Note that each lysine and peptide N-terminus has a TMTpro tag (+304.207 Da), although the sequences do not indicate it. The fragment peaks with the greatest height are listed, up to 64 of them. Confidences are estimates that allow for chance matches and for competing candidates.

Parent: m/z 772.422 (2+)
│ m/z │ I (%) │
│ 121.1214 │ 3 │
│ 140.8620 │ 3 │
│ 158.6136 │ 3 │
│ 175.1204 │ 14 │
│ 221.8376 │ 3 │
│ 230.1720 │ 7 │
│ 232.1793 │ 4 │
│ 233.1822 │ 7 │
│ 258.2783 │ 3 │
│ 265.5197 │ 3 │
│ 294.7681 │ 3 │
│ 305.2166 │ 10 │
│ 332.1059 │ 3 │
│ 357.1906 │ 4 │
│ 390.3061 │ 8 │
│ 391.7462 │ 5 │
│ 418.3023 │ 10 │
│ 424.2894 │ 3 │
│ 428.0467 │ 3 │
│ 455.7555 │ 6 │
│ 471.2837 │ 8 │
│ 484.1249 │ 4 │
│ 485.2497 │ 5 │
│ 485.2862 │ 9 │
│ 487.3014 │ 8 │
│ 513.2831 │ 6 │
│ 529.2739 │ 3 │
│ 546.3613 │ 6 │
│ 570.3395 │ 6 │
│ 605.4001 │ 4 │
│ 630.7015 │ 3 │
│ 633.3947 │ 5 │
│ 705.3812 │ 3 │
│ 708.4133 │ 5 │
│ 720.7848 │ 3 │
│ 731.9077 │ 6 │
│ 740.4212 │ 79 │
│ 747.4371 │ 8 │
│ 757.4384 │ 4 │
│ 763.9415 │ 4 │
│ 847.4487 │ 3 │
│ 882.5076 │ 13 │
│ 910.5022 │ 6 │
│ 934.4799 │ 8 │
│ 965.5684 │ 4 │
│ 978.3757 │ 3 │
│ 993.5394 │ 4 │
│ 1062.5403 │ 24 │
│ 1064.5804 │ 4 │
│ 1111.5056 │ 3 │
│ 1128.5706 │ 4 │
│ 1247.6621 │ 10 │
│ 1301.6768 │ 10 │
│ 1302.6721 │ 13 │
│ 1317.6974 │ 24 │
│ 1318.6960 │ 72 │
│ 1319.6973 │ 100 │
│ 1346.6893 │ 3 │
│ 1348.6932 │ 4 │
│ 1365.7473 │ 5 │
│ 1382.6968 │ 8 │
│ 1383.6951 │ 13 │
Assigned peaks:
m/z 175.1204: y1 +R
m/z 487.3014: y4 +ALQ
m/z 418.3023: b1 +I
m/z 546.3613: b2 +Q
m/z 633.3947: b3 +S
m/z 747.4371: b4 +N
m/z 910.5022: b5 +Y
m/z 1128.5706: b7 +M[+15.9949]A
m/z 570.3395: y5-64
m/z 847.4487: y7-64
m/z 934.4799: y8-64
m/z 1062.5403: y9-64
m/z 993.5394: b6-64
m/z 1064.5804: b7-64
m/z 390.3061: a1
m/z 605.4001: a3
m/z 882.5076: a5
m/z 740.4212: p-64^2
m/z 305.2166: tag ion
Call: IQSNYM[+15.9949]ALQR - fairly high
Monoisotopic mass: 1542.8149 Da; Bonds covered: 8 of 9; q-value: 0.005; Source protein: Brain-enriched guanylate kinase-associated protein (Begain, Q68EF6); Position in protein: 60-69; Organism: Mus musculus; Measured neutral mass: 1542.829 Da; Order not shown by the fragments: L8-Q9

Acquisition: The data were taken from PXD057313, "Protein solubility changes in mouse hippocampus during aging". Origin (species): Mus musculus. The sample: run type: fraction series; material: hippocampus; fraction: 1. Enzyme used for proteolysis: trypsin. Instrument: Orbitrap Exploris 480, HCD.